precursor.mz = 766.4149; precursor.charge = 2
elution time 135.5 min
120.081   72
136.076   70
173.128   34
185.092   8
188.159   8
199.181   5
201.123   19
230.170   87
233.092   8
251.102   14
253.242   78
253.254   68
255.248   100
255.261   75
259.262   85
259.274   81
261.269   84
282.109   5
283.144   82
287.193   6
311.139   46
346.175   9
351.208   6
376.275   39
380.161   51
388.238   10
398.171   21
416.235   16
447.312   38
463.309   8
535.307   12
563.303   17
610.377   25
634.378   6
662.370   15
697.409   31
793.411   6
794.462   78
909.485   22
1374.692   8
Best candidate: (tmt)-GEFVMEFSK(tmt)
ID confidence: very strong
Not ruled out: none
Modified residues: a TMT 6/10/11-plex tag on the N-terminus and a TMT 6/10/11-plex tag on K9 | Theoretical neutral mass: 1530.8158 Da | Explained intensity: 22% | Cleavages seen: 8 of 8 | Taxon: Mytilus galloprovincialis | Neutral mass: 1530.815 Da | Order not shown by the fragments: none
Fragment ions:
120.081   72 "imm F"
136.076   70 "?"
173.128   34 "?"
185.092   8 "?"
188.159   8 "?"
199.181   5 "?"
201.123   19 "?"
230.170   87 "whole tag"
233.092   8 "?"
251.102   14 "?"
253.242   78 "?"
253.254   68 "?"
255.248   100 "?"
255.261   75 "?"
259.262   85 "?"
259.274   81 "?"
261.269   84 "?"
282.109   5 "?"
283.144   82 "?"
287.193   6 "b1"
311.139   46 "?"
346.175   9 "?"
351.208   6 "?"
376.275   39 "y1"
380.161   51 "?"
388.238   10 "a2"
398.171   21 "?"
416.235   16 "b2"
447.312   38 "?"
463.309   8 "y2"
535.307   12 "a3"
563.303   17 "b3"
610.377   25 "y3"
634.378   6 "a4"
662.370   15 "b4"
697.409   31 "?"
793.411   6 "b5"
794.462   78 "?"
909.485   22 "?"
1374.692   8 "?"

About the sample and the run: Origin (species): Mytilus galloprovincialis. The proteins underwent trypsin digestion. Acquisition instrument: LTQ Orbitrap Elite.